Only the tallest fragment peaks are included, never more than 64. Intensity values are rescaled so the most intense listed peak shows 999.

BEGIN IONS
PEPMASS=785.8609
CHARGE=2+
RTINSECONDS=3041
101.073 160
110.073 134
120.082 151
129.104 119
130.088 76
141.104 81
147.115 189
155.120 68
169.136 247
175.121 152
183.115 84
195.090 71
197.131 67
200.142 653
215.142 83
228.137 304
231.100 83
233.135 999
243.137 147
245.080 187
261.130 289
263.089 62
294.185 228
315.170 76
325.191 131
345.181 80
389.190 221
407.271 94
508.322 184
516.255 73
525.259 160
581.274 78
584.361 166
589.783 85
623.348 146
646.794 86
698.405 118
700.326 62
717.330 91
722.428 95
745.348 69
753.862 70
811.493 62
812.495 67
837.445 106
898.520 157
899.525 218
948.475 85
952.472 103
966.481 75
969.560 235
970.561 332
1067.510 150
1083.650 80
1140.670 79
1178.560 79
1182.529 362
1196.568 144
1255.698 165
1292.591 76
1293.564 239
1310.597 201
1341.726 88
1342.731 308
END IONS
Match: M[Oxidation]LQDDDDVDTLFK
Certainty: 99%
Alternative assignments: none close
Modified residues: oxidation on M1; Elemental formula: C66H103N15O27S; Theoretical neutral mass: 1569.6869 Da; Explained intensity: 44%; Backbone bonds with an ion: 10 of 12; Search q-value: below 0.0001
Matched peaks: 101.073 -> immonium Q | 120.082 -> immonium F | 129.104 -> y1-H2O | 130.088 -> y1-NH3 | 147.115 -> y1 | 197.131 -> b2-CH4SO | 233.135 -> a2 | 261.130 -> b2 | 294.185 -> y2 | 325.191 -> b3-CH4SO | 389.190 -> b3 | 407.271 -> y3 | 508.322 -> y4 | 623.348 -> y5 | 646.794 -> y11-H2O²⁺ | 753.862 -> p-CH4SO²⁺ | 837.445 -> y7 | 952.472 -> y8 | 1067.510 -> y9 | 1182.529 -> y10 | 1292.591 -> y11-H2O | 1293.564 -> y11-NH3 | 1310.597 -> y11

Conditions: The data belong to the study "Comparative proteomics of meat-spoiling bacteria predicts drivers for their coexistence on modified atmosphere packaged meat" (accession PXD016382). Sample conditions: material: bacterial cells; medium: meat simulation medium; time: exponential growth phase. The digesting enzyme was trypsin. MS2 spectra: HCD, acquired on Q Exactive HF-X.